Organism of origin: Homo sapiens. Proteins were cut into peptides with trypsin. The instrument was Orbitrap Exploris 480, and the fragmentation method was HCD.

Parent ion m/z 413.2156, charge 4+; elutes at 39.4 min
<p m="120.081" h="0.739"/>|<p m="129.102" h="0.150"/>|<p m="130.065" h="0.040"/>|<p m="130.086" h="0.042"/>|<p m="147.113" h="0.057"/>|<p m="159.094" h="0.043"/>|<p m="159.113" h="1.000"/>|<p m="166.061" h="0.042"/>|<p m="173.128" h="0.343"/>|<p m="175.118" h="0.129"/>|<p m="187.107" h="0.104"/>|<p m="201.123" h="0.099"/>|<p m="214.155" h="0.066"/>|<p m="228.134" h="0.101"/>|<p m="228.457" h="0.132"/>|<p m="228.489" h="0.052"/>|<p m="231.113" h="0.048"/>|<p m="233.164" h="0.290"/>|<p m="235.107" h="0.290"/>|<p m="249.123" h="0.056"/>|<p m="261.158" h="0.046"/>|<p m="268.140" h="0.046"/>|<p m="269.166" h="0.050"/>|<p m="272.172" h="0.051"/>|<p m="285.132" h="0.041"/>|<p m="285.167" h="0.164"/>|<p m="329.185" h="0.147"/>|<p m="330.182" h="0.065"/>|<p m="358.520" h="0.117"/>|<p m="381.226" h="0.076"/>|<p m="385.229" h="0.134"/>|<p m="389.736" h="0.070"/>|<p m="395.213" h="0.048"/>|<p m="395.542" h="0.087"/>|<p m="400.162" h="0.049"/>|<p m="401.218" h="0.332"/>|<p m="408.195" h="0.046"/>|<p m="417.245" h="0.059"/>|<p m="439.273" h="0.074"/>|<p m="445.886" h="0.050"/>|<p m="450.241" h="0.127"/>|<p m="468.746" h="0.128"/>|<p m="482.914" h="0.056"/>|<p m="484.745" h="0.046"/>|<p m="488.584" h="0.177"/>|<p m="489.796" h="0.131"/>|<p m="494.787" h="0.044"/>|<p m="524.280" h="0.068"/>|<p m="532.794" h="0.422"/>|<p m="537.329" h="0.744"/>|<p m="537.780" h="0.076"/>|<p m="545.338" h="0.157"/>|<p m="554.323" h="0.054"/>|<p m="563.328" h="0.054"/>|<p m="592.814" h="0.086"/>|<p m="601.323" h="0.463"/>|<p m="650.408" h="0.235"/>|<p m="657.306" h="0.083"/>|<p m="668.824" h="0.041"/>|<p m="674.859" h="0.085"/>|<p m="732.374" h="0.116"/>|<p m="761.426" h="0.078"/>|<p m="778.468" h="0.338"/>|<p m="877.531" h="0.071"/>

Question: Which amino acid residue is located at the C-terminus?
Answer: K = lysine.

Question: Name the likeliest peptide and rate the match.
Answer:
- SVDFHFRTDERIK - secure, 99%

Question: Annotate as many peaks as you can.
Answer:
  147.11 y1
  545.34 y4
  532.79 y8++
  601.32 y9++
  401.22 y9+++
  674.86 y10++
  450.24 y10+++
  732.37 y11++
  488.58 y11+++
  187.11 b2
  129.10 y1-H2O
  130.09 y1-NH3
  524.28 y8-NH3++
  592.81 y9-NH3++
  159.11 a2
  285.13 int. FH
  400.16 int. DFH
  120.08 F immonium